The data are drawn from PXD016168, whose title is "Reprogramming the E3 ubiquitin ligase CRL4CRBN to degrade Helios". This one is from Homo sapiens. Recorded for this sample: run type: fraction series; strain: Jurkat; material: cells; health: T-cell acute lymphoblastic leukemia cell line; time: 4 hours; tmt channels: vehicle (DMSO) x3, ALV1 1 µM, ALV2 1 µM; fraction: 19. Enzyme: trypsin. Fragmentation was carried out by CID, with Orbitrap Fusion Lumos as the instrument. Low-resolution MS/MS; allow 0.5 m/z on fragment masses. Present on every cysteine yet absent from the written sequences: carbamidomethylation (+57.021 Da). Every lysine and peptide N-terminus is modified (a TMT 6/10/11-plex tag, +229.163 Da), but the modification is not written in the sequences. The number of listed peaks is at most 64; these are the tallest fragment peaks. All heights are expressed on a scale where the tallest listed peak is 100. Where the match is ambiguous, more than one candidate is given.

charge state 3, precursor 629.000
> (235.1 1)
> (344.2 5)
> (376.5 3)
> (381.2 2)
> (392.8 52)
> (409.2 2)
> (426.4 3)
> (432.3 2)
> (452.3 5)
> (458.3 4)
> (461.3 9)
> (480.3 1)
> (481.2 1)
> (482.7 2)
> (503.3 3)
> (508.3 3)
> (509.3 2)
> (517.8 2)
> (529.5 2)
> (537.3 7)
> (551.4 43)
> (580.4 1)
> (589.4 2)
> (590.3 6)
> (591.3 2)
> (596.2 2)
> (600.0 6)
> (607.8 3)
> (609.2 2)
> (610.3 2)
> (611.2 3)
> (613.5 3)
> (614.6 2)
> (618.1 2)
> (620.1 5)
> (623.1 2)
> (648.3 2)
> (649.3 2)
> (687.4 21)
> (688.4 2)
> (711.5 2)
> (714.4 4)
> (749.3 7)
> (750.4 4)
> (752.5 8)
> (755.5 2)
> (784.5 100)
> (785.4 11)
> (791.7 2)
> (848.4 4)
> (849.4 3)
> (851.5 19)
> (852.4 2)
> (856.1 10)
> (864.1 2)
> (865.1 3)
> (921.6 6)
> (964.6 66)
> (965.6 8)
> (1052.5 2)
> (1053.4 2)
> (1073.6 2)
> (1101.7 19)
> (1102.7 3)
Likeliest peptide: LDMYVLHPPSAGAER
Probability correct: 0.99
Formula: C81[13C]4H134N21[15N]O24S
Theoretical neutral mass: 1883.9767 Da
Bond coverage: 11 of 14
From protein: Microtubule-associated protein 1S (MAP1S, Q66K74)
Residues: 393-407
Organism: Homo sapiens
Precursor neutral mass: 1883.978 Da
Order taken from the database: L1-D2, A11-A13
Peak assignments:
| m/z | ion |
|---|---|
| 344.2 | y7++ |
| 392.8 | y8++ |
| 458.3 | b2 |
| 461.3 | y9++ |
| 503.3 | y5 |
| 551.4 | b7++ |
| 589.4 | b3 |
| 590.3 | y6 |
| 591.3 | y6 13C |
| 600.0 | b8++ |
| 687.4 | y7 |
| 688.4 | y7 13C |
| 714.4 | y13++ |
| 752.5 | b4 |
| 784.5 | y8 |
| 785.4 | y8 13C |
| 791.7 | b13++ |
| 851.5 | b5 |
| 852.4 | b5 13C |
| 856.1 | b14++ |
| 921.6 | y9 |
| 964.6 | b6 |
| 965.6 | b6 13C |
| 1101.7 | b7 |
| 1102.7 | b7 13C |